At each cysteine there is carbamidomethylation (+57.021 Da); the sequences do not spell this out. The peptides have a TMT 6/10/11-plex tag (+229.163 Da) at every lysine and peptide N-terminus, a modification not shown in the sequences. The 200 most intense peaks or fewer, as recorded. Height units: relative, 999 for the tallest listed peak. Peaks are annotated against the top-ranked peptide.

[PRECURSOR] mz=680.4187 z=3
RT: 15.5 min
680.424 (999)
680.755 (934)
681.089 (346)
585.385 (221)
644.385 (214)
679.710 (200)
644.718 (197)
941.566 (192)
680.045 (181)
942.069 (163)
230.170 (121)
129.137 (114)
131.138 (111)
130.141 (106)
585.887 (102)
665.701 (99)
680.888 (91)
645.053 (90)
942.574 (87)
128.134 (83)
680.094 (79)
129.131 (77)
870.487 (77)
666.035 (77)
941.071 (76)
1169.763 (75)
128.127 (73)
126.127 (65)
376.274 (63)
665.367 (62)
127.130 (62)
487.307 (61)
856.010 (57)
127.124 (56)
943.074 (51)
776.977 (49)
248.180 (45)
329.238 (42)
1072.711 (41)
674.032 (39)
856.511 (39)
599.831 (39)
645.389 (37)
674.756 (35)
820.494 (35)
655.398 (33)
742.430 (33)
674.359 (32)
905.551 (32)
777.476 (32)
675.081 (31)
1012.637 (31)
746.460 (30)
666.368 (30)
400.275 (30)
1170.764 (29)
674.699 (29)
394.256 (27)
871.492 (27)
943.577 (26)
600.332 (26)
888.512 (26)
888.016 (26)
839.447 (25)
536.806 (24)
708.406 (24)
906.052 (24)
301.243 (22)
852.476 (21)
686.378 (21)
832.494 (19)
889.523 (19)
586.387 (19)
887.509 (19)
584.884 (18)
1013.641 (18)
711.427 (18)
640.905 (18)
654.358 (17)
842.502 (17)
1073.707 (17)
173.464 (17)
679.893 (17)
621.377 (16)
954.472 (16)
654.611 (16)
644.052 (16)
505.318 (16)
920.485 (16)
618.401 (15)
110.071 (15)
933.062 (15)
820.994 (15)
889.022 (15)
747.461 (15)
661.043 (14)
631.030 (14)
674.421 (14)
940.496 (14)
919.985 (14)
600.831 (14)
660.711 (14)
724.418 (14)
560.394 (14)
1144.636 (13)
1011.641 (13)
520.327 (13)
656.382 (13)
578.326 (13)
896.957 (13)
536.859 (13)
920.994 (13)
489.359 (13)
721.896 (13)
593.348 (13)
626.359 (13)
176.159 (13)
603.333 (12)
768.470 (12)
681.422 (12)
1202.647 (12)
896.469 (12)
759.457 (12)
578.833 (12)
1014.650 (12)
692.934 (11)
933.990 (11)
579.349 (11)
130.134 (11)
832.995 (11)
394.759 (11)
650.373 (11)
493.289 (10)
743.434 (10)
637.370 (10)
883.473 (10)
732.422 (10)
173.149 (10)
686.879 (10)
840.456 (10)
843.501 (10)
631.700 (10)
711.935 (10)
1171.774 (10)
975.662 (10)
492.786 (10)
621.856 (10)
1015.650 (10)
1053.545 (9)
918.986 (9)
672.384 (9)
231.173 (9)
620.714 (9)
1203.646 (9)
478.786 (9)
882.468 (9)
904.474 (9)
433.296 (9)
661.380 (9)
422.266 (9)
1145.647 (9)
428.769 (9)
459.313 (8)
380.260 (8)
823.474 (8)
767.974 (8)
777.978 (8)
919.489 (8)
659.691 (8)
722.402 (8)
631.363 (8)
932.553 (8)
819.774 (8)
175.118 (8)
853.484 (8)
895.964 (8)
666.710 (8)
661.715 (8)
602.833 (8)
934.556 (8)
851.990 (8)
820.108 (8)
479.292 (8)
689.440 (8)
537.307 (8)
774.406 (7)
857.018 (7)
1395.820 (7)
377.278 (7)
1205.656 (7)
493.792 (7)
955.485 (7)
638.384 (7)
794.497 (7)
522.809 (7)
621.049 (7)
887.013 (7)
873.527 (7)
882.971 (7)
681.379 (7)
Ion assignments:
126.127 → tag reporter
127.124 → tag reporter
127.130 → tag reporter
128.127 → tag reporter
128.134 → tag reporter
129.131 → tag reporter
129.137 → tag reporter
130.134 → tag reporter
130.141 → tag reporter
131.138 → tag reporter
230.170 → intact tag
231.173 → intact tag iso1
301.243 → a1
329.238 → b1
376.274 → y1
377.278 → y1 iso1
400.275 → b2
459.313 → a3
487.307 → b3
505.318 → y2
536.859 → y5^2
585.385 → y6^2
585.887 → y6^2 iso1
586.387 → y6^2 iso2
618.401 → y3
640.905 → y7-NH3^2
655.398 → b5
674.421 → p-H2O^3
680.424 → p^3
680.755 → p^3 iso1
681.089 → p^3 iso2
681.422 → p^3 iso3
692.934 → y8^2
711.427 → b10^2
711.935 → b10^2 iso1
724.418 → b6-H2O
742.430 → b6
743.434 → b6 iso1
759.457 → b11-NH3^2
767.974 → b11^2
768.470 → b11^2 iso1
776.977 → y10^2
777.476 → y10^2 iso1
777.978 → y10^2 iso2
794.497 → int(PPKLE)
820.494 → y11^2
820.994 → y11^2 iso1
832.494 → b12^2
832.995 → b12^2 iso1
852.476 → b7-H2O
853.484 → b7-H2O iso1
856.010 → y12^2
856.511 → y12^2 iso1
857.018 → y12^2 iso2
870.487 → b7
871.492 → b7 iso1
975.662 → y4
1072.711 → y5
1073.707 → y5 iso1
1169.763 → y6
1170.764 → y6 iso1
1171.774 → y6 iso2
Possible identities:
#1 VASPASQPPKLEK | 0.99
Modifications: only the fixed ones
Theoretical neutral mass: 2038.2395 Da
Precursor error: -2.6 ppm
Explained intensity: 56%
Backbone bonds with an ion: 11 of 12
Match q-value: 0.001
Protein: Putative mitochondrial carrier protein (CTHT_0008520, G0S028)
Position in protein: 5-17
Order taken from the database: P4-A5

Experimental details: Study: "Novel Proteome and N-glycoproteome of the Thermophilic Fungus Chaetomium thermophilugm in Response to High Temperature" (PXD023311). Sample from Thermochaetoides thermophila. The sample: strain: CGMCC 3.17990; material: mycelium; medium: CCM medium; time: 3 days growth; temperature: 30, 50 and 55 °C mixed in one TMT set; fraction: 14. The peptides come from proteins digested with trypsin. Acquisition: HCD on Q Exactive Plus.